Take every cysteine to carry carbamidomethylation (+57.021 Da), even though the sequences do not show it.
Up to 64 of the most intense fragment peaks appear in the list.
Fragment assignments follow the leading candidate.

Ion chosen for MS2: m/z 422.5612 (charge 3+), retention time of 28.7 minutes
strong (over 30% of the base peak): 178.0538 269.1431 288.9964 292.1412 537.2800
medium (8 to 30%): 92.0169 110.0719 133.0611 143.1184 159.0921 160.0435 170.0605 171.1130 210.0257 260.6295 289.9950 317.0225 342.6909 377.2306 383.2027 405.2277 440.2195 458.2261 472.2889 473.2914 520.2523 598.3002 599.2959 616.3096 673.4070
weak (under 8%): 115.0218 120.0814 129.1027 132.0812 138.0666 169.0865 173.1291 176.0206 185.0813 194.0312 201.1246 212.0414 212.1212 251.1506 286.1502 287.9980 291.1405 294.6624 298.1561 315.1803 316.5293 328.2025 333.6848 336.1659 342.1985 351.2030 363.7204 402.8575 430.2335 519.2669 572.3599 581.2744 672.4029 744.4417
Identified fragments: 133.0611 is y1, 383.2027 is y3, 440.2195 is y4, 537.2800 is y5, 269.1431 is y5²⁺, 315.1803 is b2, 616.3096 is b5, 520.2523 is y5-NH3, 260.6295 is y5-NH3²⁺, 298.1561 is b2-NH3, 598.3002 is b5-H2O, 292.1412 is int(PGH), 405.2277 is int(IPGH), 430.2335 is int(KEAT), 110.0719 is H immonium, 159.0921 is W immonium
Proposed sequence: WKEATIPGHLN (99%)
Calculated monoisotopic mass: 1264.6564 Da; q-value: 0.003; Peptide ends: one end was not made by the enzyme; Order taken from the database: W1-K2, E3-T5, H9-L10

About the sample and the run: The sample material stems from Homo sapiens. Peptides were generated by digestion with trypsin. MS/MS fragmentation: HCD.